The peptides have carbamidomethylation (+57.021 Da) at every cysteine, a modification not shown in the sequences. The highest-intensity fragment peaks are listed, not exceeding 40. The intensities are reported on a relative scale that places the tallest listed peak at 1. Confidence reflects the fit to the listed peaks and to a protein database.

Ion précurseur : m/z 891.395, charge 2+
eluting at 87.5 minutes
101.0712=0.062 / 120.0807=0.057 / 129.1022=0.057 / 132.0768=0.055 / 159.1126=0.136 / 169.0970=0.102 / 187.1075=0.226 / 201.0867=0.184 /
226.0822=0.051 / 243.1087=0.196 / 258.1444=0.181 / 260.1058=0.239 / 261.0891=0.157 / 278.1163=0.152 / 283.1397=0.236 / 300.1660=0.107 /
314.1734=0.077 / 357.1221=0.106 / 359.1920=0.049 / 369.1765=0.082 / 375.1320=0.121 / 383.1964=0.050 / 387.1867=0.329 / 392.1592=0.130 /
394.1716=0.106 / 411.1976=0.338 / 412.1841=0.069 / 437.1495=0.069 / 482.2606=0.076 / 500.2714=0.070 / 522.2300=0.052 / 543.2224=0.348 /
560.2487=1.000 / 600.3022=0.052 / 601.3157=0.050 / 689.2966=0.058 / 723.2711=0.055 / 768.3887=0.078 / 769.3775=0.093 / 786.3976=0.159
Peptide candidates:
- SVAEITNACFEPANQM | 0.99
Mods: only the fixed ones; Chemical formula: C74H116N20O27S2; Calculated monoisotopic mass: 1780.7760 Da; Share of listed intensity explained: 88%; Cleavages seen: 10 of 15; Peptide ends: one end was not made by the enzyme; Order not fixed by the main ion series: S1-V2, N7-A8, C9-F10, P12-A13, Q15-M16
Identified fragments: 101.0712 = Q immonium, 120.0807 = F immonium, 159.1126 = a2, 169.0970 = b2-H2O, 187.1075 = b2, 201.0867 = internal AE, 243.1087 = internal NQ, 258.1444 = b3, 260.1058 = y2-H2O, 261.0891 = y2-NH3, 278.1163 = y2, 283.1397 = internal PAN, 314.1734 = internal AEI, 359.1920 = a4, 369.1765 = b4-H2O, 375.1320 = y3-NH3, 387.1867 = b4, 392.1592 = y3, 411.1976 = internal PANQ, 412.1841 = internal EPAN, 437.1495 = internal CFE, 482.2606 = b5-H2O, 500.2714 = b5, 543.2224 = y5-NH3, 560.2487 = y5, 601.3157 = b6, 689.2966 = y6, 768.3887 = b8-H2O, 769.3775 = b8-NH3, 786.3976 = b8

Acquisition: Sample: Homo sapiens. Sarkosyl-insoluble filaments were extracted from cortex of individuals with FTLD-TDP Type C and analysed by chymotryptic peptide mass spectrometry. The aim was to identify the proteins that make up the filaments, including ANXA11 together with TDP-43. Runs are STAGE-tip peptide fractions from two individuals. Sample details: material: prefrontal cortex, sarkosyl-insoluble filament extract; clinical group: FTLD-TDP type C; extract: sarkosyl-insoluble, chymotrypsin digest; fraction: 2. For digestion, chymotrypsin was used. Instrument: Q Exactive Plus; fragmentation: HCD.